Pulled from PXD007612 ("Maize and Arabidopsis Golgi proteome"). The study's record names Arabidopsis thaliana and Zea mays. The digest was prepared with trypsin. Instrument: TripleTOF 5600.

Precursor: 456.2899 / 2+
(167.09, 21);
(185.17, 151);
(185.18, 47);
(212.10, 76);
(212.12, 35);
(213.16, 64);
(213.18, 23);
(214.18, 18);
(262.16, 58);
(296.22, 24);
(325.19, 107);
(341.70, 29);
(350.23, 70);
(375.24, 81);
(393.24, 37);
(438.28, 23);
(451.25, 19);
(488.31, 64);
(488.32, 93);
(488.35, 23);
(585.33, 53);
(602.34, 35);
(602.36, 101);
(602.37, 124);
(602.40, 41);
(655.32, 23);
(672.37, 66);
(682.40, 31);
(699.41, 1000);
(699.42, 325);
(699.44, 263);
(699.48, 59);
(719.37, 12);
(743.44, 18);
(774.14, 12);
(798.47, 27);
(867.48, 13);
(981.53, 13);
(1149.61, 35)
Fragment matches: y2 = 262.16, y3 = 375.24, y4 = 488.32, y5 = 602.36, y6 = 699.41, y7 = 798.47, b2 = 213.16, y5-NH3 = 585.33, y6-NH3 = 682.40, y6-NH3^2+ = 341.70, a2 = 185.17, internal PN = 212.10, internal PNL = 325.19, internal PNLI = 438.28
Rank 1: IVPNLISR [99%]
PTMs: none; Monoisotopic mass: 910.5600 Da; Precursor error: +5.7 ppm; Backbone bonds with an ion: 6 of 7; Neutral mass: 910.565 Da; Residues the ladder does not order: S7-R8